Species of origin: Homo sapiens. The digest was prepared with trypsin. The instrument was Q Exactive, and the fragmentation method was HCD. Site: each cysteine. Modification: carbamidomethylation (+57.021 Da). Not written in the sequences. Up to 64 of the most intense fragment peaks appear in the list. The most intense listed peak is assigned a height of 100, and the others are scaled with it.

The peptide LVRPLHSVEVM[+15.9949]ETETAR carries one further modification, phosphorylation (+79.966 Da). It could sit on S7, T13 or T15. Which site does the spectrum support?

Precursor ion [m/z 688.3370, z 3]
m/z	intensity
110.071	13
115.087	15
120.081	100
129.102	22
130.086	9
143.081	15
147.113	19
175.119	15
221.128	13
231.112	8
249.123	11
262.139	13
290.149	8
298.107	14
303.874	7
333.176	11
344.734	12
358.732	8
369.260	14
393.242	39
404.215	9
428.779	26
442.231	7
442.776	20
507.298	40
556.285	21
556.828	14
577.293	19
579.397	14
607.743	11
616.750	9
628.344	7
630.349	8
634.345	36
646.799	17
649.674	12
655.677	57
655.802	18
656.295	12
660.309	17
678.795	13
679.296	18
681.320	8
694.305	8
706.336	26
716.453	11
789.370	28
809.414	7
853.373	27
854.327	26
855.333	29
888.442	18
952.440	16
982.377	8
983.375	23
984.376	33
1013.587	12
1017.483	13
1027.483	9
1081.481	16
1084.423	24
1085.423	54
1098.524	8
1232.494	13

The location is S7: LVRPLHS[+79.9663]VEVM[+15.9949]ETETAR. Evidence: b9^2 at 556.285, y6 at 706.336 and y7 at 853.373. Fits S7. Does not fit T13. b9^2 at 556.285, y6 at 706.336 and y7 at 853.373 can be explained by S7 but not by T15.

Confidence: 0.99
Annotated peaks:
110.071	Imm-H
175.119	y1
358.732	b6^2
369.260	b3
393.242	b7-H3PO4^2
442.231	b7^2
442.776	b8-H3PO4^2
507.298	b9-H3PO4^2
556.285	b9^2
556.828	b10-H3PO4^2
577.293	y5
579.397	b5
630.349	b11-H3PO4^2
655.677	parent-H3PO4^3
706.336	y6
716.453	b6
789.370	y7-CH4SO
853.373	y7
888.442	y8-CH4SO
952.440	y8
1013.587	b9-H3PO4
1017.483	y9-CH4SO
1081.481	y9